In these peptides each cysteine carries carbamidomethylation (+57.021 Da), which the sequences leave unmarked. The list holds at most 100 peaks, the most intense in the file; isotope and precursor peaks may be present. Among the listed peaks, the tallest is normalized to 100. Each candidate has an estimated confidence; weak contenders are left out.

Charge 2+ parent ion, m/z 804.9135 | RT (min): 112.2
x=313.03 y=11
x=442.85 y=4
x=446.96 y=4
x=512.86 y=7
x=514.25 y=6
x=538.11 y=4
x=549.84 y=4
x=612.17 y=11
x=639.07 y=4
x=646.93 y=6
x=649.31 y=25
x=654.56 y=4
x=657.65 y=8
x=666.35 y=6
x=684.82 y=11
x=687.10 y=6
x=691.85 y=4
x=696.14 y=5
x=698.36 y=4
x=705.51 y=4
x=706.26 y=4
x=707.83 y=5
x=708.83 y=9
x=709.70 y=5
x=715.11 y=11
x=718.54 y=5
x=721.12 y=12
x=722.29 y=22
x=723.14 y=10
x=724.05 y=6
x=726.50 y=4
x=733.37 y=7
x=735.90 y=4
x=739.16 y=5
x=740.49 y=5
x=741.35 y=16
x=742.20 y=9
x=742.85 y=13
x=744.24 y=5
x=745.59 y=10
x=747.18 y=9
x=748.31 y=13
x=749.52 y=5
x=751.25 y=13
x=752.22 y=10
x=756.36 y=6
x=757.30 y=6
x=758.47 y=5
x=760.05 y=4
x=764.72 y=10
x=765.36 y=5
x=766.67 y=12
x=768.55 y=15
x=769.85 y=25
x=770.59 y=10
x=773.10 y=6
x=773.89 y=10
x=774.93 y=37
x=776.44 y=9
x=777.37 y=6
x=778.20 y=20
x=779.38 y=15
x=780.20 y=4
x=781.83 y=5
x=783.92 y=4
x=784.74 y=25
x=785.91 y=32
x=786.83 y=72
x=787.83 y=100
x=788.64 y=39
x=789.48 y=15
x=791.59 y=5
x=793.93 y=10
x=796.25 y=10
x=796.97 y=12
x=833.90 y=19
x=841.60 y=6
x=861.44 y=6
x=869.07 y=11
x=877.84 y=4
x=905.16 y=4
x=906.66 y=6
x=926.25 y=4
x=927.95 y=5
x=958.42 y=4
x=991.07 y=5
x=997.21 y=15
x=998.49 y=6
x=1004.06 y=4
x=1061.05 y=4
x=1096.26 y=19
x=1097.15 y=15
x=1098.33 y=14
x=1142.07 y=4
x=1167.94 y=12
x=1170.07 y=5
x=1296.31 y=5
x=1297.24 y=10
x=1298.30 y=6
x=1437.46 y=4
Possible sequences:
1. AALIADEIAEVAEFF	about even
Ions assigned:
* 1096.26 = b11
* 997.21 = b10
* 1097.15 = b11+i
* 313.03 = y2
* 612.17 = y5
* 512.86 = y4
* 1296.31 = b13

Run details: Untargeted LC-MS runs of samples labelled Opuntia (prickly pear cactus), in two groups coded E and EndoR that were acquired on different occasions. Protein cleavage by trypsin. Precursors were fragmented using CID. Fragment tolerance: 0.5 m/z.